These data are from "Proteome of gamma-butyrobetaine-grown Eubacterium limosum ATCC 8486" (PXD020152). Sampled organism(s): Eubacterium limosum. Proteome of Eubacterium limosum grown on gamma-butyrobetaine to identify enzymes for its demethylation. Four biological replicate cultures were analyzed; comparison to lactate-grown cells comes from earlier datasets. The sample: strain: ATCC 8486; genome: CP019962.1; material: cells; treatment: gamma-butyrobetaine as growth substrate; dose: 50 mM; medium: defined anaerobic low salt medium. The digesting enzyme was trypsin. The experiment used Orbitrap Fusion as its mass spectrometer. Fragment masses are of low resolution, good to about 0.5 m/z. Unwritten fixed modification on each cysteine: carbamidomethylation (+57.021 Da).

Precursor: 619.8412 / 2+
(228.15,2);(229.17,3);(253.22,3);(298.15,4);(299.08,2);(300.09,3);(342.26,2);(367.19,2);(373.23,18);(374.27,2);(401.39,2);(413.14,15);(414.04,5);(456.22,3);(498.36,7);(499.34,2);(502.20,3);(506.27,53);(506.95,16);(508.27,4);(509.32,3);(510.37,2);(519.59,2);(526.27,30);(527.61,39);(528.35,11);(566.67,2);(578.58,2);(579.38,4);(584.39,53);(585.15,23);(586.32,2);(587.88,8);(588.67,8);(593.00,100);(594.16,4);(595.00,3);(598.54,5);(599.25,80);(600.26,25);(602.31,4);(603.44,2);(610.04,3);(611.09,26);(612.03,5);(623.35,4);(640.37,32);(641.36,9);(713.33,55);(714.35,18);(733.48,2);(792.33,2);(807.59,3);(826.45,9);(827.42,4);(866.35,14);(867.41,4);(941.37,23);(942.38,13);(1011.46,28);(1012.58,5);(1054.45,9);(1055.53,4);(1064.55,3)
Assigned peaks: 298.15 (b(3)) | 300.09 (y(5)++) | 373.23 (y(3)) | 374.27 (y(3) isotope) | 413.14 (b(4)) | 414.04 (b(4) isotope) | 502.20 (y(4)) | 508.27 (b(5)-H2O) | 526.27 (b(5)) | 527.61 (y(9)++) | 584.39 (y(10)++) | 599.25 (y(5)) | 600.26 (y(5) isotope) | 611.09 (parent-H2O++) | 623.35 (b(6)-NH3) | 640.37 (b(6)) | 641.36 (b(6) isotope) | 713.33 (y(6)) | 714.35 (y(6) isotope) | 826.45 (y(7)) | 827.42 (y(7) isotope) | 866.35 (b(8)) | 867.41 (b(8) isotope) | 941.37 (y(8)) | 942.38 (y(8) isotope) | 1054.45 (y(9)) | 1055.53 (y(9) isotope) | 1064.55 (b(10))
Potential peptides:
1) ALIDINPEPTR 99%
Formula: C54H91N15O18
Calculated monoisotopic mass: 1237.6667 Da
Precursor mass error: +1.0 ppm
Bond coverage: 9 of 10
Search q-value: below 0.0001